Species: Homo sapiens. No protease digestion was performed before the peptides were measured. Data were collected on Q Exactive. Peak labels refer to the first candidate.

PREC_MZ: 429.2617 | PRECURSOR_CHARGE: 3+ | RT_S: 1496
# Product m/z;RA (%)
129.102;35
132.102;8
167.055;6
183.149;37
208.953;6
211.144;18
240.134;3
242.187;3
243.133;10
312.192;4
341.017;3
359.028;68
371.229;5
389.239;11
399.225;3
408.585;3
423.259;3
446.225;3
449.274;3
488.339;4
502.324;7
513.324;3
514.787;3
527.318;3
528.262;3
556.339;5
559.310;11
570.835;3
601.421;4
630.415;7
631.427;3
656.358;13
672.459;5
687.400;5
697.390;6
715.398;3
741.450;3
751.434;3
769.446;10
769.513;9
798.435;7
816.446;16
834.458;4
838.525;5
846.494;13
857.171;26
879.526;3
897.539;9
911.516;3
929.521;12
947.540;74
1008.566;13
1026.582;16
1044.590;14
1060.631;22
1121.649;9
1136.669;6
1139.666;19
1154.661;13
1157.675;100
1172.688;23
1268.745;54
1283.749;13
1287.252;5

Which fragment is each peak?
{"y1": 132.10, "y3": 389.24, "y4": 502.32, "y5": 630.42, "y7": 846.49, "y8": 947.54, "y9": 1060.63, "y10": 1157.68, "b5": 527.32, "b6": 656.36, "b8": 897.54, "b8^2+": 449.27, "b9^2+": 513.32, "y2-18": 243.13, "y3-18": 371.23, "y6-18": 741.45, "y8-18": 929.52, "y10-18": 1139.67, "y10-17^2+": 570.84, "b8-18": 879.53, "b10-18": 1136.67, "prec-18^3+": 423.26, "int. PI-28": 183.15, "int. PI": 211.14, "int. KI": 242.19, "int. PIT": 312.19, "int. PITS": 399.23, "int. TSEK": 446.23, "int. PITSE": 528.26}

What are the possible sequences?
KPITSEKIKEL
Conf.: 99%

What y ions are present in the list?
y1, y3, y4, y5, y7, y8, y9 and y10.

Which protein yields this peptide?
ATP-dependent 6-phosphofructokinase, platelet type (PFKP, Q01813), residues 281 to 291.

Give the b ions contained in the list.
b5, b6, b8 and b9.

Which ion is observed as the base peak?
The peak at m/z 1157.675 is y10: the last 10 residues (PITSEKIKEL), charge 1+.